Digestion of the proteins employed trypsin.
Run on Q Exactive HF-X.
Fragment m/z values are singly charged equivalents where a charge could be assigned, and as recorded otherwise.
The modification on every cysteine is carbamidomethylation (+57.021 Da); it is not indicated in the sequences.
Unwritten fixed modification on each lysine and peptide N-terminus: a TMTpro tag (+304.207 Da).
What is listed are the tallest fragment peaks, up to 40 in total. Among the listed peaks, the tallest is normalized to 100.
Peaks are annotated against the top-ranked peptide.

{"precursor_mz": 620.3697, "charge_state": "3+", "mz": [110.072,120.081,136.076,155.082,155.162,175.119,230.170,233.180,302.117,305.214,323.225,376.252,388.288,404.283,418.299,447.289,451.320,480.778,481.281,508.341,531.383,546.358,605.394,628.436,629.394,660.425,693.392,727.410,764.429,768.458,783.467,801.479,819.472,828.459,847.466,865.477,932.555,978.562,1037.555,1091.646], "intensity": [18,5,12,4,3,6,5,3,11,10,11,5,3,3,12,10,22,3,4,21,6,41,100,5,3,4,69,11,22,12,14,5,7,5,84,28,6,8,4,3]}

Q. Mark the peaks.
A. y1 +K (451.320); y2 +G (508.341); y3 +P (605.394); y4 +Y (768.458); b1 +A (376.252); b2 +A (447.289); b3 +V (546.358); b4 +M[+15.9949] (693.392); b5 +A (764.429); b6 +T (865.477); b7 +L (978.562); b8 +L (1091.646); b4-64 (629.394); b6-64 (801.479); b6-18 (847.466); internal-PG (155.082); Y immonium (136.076); whole tag (305.214)

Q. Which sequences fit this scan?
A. {"AAVM[+15.9949]ATLLYPGK": "confident, 99%"}

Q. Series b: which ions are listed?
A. b1, b2, b3, b4, b5, b6, b7 and b8.

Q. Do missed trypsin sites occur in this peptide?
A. Missed cleavages: none.

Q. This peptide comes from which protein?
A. Methylthioribulose-1-phosphate dehydratase (APIP, A0A9F2KWJ5), residues 234 to 245.